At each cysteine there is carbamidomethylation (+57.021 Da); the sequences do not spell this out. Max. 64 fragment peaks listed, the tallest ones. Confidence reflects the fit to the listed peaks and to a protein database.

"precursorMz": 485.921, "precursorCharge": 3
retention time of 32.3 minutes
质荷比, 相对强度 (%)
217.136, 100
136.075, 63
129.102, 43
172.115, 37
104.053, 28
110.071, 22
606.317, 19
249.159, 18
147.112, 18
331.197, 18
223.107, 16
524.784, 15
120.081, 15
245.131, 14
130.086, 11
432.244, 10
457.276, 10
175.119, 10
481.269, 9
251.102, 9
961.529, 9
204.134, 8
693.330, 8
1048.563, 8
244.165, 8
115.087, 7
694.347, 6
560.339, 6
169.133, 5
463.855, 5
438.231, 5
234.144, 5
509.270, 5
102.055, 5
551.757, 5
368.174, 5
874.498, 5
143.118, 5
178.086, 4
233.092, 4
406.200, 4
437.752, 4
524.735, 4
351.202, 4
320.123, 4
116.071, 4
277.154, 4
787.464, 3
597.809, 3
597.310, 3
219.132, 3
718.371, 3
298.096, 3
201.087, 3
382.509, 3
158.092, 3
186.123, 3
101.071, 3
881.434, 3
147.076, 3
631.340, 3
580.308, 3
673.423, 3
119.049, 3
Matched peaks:
147.112	y1 +K
234.144	y2 +S
331.197	y3 +P
432.244	y4 +T
560.339	y5 +K
673.423	y6 +L
787.464	y7 +N
874.498	y8 +S
437.752	y8^2+
961.529	y9 +S
481.269	y9^2+
1048.563	y10 +S
524.784	y10^2+
606.317	y11^2+ +Y
245.131	b2 +MI
129.102	y1-H2O
130.086	y1-NH3
597.310	y11-H2O^2+
217.136	a2
223.107	int(YS-CO)
233.092	int(YS-H2O)
249.159	int(IY-CO)
251.102	int(YS)
277.154	int(IY)
457.276	int(NLKT)
104.053	imm M
136.075	imm Y
597.809	y11-H2O^2+ isotope
Suggested sequence: MIYSSSNLKTPSK, probability 99%
PTMs: none; Formula: C63H106N16O21S; Calculated mass: 1454.7439 Da; Explained intensity: 67%; Protein's organism: Homo sapiens; Neutral mass: 1454.741 Da; Order not fixed by the main ion series: M1-I2

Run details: Sample species: Homo sapiens. Sample conditions: method: strong cation exchange fractionation; extract: strong cation exchange peptide fraction; fraction: SCX fraction X. The sample was digested using trypsin. How were the ions fragmented? By HCD.